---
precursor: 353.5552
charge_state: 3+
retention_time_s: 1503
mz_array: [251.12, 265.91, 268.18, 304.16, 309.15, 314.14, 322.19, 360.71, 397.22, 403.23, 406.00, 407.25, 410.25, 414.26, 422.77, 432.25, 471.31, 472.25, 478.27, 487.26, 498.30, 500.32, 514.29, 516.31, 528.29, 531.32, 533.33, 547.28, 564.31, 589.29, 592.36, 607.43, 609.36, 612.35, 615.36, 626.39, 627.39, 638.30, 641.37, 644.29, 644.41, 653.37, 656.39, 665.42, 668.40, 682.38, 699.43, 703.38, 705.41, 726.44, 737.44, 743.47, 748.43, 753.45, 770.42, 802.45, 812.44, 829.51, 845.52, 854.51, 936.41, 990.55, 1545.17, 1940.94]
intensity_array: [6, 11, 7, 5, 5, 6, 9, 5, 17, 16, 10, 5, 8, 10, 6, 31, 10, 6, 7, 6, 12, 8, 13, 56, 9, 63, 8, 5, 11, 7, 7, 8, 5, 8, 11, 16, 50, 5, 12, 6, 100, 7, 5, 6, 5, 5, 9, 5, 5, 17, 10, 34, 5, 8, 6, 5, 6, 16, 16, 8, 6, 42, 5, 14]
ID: TITVLVERK (99%)
Elemental formula: C47H87N13O14
Calculated monoisotopic mass: 1057.6495 Da
Error: -5.4 ppm
Backbone bonds with an ion: 5 of 8
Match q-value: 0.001
Precursor neutral mass: 1057.644 Da
Order not fixed by the main ion series: T1-I2, E7-K9
Identified fragments: y5 (644.41) | y4 (531.32) | y5-NH3 (627.39) | y6 (743.47) | y3 (432.25) | y6-NH3 (726.44) | y5-H2O (626.39) | int. LVER (498.30) | y7-NH3++ (414.26) | y7++ (422.77)

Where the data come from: Proteins were cut into peptides with trypsin. Note that the instrument was timsTOF Pro.